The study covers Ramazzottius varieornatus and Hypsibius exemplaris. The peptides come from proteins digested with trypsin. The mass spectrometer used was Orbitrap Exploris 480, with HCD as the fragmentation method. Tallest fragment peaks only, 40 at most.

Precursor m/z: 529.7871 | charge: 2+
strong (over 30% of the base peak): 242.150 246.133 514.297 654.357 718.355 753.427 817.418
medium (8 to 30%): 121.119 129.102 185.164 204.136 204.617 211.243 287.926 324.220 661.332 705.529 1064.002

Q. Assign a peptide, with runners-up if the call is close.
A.
1) AGIVGM[Oxidation]PNVGK (0.99)

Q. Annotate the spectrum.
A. 204.136 y2+, 514.297 y5+, 661.332 y6+, 718.355 y7+, 817.418 y8+, 242.150 b3+, 129.102 y1-H2O+, 654.357 y7-CH4SO+, 753.427 y8-CH4SO+

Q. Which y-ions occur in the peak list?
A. y2, y5, y6, y7 and y8.